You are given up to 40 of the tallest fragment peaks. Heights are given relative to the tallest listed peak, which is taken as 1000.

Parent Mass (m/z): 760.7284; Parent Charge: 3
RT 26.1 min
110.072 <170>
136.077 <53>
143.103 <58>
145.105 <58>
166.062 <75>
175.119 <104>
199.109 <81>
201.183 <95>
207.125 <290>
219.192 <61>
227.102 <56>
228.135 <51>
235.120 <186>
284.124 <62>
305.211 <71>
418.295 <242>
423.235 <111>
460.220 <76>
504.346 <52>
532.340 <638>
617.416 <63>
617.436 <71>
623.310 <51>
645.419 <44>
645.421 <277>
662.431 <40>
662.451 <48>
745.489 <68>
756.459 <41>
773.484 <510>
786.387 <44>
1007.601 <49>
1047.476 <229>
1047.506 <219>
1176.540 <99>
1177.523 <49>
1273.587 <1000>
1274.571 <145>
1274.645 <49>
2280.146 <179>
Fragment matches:
175.119: y_1
423.235: y_3
623.310: y_5
786.387: y_6
1047.476: y_9
1176.540: y_10
1273.587: y_11
418.295: b_1
532.340: b_2
645.421: b_3
773.484: b_4
1007.601: b_6
756.459: b_4-NH3
504.346: a_2
617.436: a_3
745.489: a_4
199.109: internal PE-CO
207.125: internal PH-CO
227.102: internal PE
228.135: internal NL
235.120: internal PH
284.124: internal PEG
110.072: imm(H)
136.077: imm(Y)
305.211: cleaved tag
Assignment: [iTRAQ8plex]-LNLQPHPEGGFYAETFR
How sure: very strong
Error: -0.4 ppm | Matched intensity: 79% | Backbone bonds with an ion: 11 of 16 | Protein match: DUF985 domain-containing protein (Ahy_A01g001727, A0A445EP73) | Location: 12-28 | Organism: Arachis hypogaea | Order not shown by the fragments: P5-H6, G9-F11, A13-E14, T15-F16

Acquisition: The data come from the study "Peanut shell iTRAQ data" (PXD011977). The sample was obtained from Arachis hypogaea. Sample details: run type: fraction series; material: shell; extract: high-pH reversed-phase peptide fraction; itraq channels: mixed treatment conditions. Protease used: trypsin. MS instrument: TripleTOF 5600.